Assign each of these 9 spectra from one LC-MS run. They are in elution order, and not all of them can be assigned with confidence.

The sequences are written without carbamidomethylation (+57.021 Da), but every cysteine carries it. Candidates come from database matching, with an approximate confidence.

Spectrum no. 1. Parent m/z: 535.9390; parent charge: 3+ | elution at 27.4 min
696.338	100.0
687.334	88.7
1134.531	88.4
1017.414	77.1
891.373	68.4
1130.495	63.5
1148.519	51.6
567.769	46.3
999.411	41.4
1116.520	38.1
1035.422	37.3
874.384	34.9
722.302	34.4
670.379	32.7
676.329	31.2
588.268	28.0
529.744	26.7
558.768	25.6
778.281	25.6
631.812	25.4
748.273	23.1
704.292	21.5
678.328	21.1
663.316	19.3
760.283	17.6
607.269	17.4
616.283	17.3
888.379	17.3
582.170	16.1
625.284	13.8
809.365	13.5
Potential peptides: {"TIEKPVEDPSELPK and an aluminium ion in place of three protons (+23.958 Da), position not fixed by the fragments": "tentative"}
Annotation: y10-H2O++ (558.768), y10++ (567.769), b11-H2O++ (616.283), b11++ (625.284), y11++ (631.812), y6 (670.379), y12-H2O++ (687.334), y12++ (696.338), y7 (809.365), y10-H2O (1116.520), y10 (1134.531)

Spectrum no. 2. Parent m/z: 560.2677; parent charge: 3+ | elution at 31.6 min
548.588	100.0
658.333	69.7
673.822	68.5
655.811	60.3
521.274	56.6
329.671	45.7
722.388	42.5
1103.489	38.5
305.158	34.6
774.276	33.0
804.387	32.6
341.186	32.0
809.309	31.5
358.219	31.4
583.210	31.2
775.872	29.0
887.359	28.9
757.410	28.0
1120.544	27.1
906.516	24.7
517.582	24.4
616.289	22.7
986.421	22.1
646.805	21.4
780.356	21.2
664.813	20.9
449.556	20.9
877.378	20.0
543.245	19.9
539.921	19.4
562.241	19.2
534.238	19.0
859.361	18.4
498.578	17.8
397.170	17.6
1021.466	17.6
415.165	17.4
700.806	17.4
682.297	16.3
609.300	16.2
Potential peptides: {"AGGFPEPEIVHYNPK, carrying an aluminium ion in place of three protons (+23.958 Da) at an undetermined site": "good"}
Annotation: y5++ (329.671), y3-NH3 (341.186), y12+++ (498.578), y13+++ (517.582), y4 (521.274), y10-H2O++ (616.289), y5 (658.333), y11-H2O++ (664.813), y11++ (673.822), y6 (757.410), y13++ (775.872), y14++ (804.387), b8 (809.309), b10 (1021.466), y9 (1120.544)

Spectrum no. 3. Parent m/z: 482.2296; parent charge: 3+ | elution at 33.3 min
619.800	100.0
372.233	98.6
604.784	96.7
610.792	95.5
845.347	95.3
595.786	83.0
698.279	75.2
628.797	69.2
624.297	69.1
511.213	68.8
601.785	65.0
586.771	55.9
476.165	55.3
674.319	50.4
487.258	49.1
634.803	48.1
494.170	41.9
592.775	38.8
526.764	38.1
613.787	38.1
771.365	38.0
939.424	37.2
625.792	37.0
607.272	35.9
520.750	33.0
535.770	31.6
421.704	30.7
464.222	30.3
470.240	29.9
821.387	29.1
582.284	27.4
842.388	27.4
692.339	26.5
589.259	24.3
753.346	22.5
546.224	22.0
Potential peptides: {"KPDFDAFIDPQK + an aluminium ion in place of three protons (+23.958 Da) (site open)": "tentative"}
Annotation: y7++ (421.704), b4-H2O (470.240), y4 (511.213), int. PDFDA (546.224), y5-NH3 (607.272), y5 (624.297), b6 (674.319), y6-H2O (753.346), y6 (771.365), b7 (821.387), y8-H2O (939.424)

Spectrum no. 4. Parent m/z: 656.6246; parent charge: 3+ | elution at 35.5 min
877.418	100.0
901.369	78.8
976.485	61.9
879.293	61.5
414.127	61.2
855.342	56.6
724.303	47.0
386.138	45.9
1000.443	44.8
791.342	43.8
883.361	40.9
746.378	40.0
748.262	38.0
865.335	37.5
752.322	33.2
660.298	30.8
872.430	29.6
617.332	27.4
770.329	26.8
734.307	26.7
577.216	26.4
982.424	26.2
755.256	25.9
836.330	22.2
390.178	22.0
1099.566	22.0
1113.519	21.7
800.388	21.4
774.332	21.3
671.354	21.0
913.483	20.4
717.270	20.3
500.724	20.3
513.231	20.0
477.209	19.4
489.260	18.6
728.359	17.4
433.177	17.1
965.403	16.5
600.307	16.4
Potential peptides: {"LM[Oxidation]EYGNMLVMEQENVK with an aluminium ion in place of three protons (+23.958 Da); the site is not settled": "tentative"}
Annotation: y4 (489.260), y8++ (500.724), y5-NH3 (600.307), y5 (617.332), b6-CH4SO (660.298), b6 (724.303), y6-H2O (752.322), y6 (770.329), b7-CH4SO (791.342), b7 (855.342), y7-H2O (883.361), y7 (901.369), y8-H2O (982.424), y8 (1000.443), y9 (1113.519)

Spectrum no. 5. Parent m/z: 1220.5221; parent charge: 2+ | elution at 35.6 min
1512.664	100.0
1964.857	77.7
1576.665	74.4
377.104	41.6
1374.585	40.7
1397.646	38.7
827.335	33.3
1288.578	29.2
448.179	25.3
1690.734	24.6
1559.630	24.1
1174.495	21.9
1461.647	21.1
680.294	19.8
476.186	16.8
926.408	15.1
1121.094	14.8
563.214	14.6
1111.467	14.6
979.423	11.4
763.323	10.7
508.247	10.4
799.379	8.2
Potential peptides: {"CSDVSTTIDSSLTM[Oxidation]VMGDDM[Dioxidation]VK": "speculative", "CSDVSTTIDSSLTM[Oxidation]VM[Dioxidation]GDDMVK": "speculative"}
Annotation (first sequence): y7 (827.335), y8 (926.408), b9 (979.423), y10 (1174.495), y12 (1374.585), y13-CH4SO (1397.646), y13 (1461.647), y14-NH3 (1559.630), y14 (1576.665)

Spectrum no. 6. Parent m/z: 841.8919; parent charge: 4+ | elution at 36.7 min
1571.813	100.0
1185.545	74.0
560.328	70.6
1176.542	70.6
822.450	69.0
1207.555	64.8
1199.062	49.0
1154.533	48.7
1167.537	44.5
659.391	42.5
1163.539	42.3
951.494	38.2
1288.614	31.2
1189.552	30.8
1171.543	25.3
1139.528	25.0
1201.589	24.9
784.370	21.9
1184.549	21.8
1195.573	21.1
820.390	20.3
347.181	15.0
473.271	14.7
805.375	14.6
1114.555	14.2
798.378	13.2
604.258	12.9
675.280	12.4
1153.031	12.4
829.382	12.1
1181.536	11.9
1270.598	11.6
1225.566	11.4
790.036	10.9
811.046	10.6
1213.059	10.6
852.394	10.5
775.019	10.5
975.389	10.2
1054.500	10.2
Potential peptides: none found

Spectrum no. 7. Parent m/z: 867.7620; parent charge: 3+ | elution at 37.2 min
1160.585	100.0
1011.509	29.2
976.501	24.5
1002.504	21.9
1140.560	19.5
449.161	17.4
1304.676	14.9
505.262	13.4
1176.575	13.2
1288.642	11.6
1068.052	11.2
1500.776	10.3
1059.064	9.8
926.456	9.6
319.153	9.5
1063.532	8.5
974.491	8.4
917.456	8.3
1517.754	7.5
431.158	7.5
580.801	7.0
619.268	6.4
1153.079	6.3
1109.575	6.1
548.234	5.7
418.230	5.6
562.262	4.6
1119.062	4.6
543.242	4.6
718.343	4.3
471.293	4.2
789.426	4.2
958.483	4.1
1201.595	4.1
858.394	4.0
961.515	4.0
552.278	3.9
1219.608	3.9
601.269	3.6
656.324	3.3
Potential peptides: {"YDSTLGIFDADVKP[Oxidation]SGETAISVDGK": "speculative"}
Annotation: y4 (418.230), y5 (505.262), y18-H2O++ (917.456), y18++ (926.456), y10-H2O (958.483), y19-NH3++ (974.491), y10 (976.501), y20-H2O++ (1002.504), y20++ (1011.509), y11 (1063.532), y21++ (1068.052), y22-H2O++ (1109.575), y23-H2O++ (1153.079), y12 (1176.575), y24++ (1219.608), y13 (1304.676)

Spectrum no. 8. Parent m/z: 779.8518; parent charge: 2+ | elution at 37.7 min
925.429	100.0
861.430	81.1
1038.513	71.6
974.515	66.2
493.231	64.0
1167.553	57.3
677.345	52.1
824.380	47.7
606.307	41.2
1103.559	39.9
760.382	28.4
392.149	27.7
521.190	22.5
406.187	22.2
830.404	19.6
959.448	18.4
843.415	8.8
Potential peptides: {"DEFELTM[Oxidation]ALSGCR[Methyl]": "good"}
Bond coverage: 7 of 12
Annotation: b3 (392.149), y3 (406.187), b4 (521.190), y5 (606.307), y6 (677.345), y7-CH4SO (760.382), y7 (824.380), y8-CH4SO (861.430), y8 (925.429), y9-CH4SO (974.515), y9 (1038.513), y10-CH4SO (1103.559), y10 (1167.553)

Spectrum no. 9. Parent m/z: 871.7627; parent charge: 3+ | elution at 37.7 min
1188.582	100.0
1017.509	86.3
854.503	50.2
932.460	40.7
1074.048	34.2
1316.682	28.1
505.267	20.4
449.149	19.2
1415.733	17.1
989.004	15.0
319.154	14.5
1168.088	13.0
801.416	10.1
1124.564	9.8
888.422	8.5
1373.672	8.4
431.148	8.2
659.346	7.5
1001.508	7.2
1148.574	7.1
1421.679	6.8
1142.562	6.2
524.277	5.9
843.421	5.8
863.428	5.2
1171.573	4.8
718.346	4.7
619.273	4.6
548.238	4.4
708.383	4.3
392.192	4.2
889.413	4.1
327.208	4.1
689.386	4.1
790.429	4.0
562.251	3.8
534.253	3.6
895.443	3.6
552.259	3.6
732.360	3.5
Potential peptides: {"YDSTLGIFDADVKPS[Formyl]GETAISVDGK": "good"}
Bond coverage: 13 of 24
Annotation: y5 (505.267), b5-H2O (562.251), b6-H2O (619.273), y7 (689.386), y14++ (708.383), b7-H2O (732.360), y8 (790.429), y16++ (801.416), y18++ (932.460), y19++ (989.004), y20++ (1017.509), y21++ (1074.048), y22++ (1124.564), y23++ (1168.088), y12-NH3 (1171.573), y12 (1188.582), y13 (1316.682), y14 (1415.733)

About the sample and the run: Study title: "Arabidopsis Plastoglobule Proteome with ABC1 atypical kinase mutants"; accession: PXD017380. Biological source: Arabidopsis thaliana. Thylakoids pelleted from leaf homogenate; plastoglobules released by sonication and floated on sucrose, lyophilized; SDS-PAGE, lanes cut into 7 or 9 slices, in-gel trypsin digestion; label-free nano-LC-MS/MS on Q Exactive. Sample details: strain: Col-0; time: 2.5 weeks growth; medium: soil, 16 hour photoperiod. Cleaved with trypsin. Instrument for these spectra: Q Exactive.